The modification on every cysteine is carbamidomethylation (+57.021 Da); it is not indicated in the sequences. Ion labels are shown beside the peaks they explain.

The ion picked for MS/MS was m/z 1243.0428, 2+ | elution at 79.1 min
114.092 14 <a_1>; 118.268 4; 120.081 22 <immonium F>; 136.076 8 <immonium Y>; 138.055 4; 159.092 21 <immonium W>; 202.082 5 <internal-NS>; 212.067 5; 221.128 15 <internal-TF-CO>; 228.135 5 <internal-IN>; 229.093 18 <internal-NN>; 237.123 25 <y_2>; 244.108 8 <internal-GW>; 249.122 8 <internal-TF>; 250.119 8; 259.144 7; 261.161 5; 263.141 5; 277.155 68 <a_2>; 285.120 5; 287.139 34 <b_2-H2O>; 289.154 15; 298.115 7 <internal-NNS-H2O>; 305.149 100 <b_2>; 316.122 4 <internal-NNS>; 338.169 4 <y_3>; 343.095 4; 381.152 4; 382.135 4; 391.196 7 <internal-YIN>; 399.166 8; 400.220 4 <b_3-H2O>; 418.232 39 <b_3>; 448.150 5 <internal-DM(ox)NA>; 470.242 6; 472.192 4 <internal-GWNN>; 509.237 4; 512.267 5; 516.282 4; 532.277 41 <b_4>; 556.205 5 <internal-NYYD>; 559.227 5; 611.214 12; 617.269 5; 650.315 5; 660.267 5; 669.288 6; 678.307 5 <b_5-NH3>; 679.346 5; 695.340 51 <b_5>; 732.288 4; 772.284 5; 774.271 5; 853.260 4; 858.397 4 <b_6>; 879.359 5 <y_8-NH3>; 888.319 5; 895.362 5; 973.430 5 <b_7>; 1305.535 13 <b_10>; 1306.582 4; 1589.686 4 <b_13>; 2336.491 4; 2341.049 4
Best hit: (ac)-VYINYYDM(ox)NAANVGWNNSTFA
P(correct): 90%
Elemental formula: C112H153N27O36S
Monoisotopic mass: 2484.0692 Da
Precursor mass error: +0.7 ppm
Matched intensity: 76%
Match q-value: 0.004
Source protein: Macrophage migration inhibitory factor (MIF, P14174)
Protein positions: 95-115
Organism: Homo sapiens
Observed mass: 2484.071 Da
Residues the ladder does not order: V1-Y2, M8-A10, A11-V13, G14-S18, F20-A21

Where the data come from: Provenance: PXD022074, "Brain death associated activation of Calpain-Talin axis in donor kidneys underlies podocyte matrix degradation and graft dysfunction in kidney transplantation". Taxonomy: Homo sapiens. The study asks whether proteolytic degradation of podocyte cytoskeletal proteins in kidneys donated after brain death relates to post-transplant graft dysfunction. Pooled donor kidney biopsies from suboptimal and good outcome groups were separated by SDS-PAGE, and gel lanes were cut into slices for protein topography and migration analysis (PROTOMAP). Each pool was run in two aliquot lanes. The sample: run type: fraction series; material: kidney cortex biopsy, pooled; fraction: gel slice 23. Digestion protease: trypsin. Run on Q Exactive HF.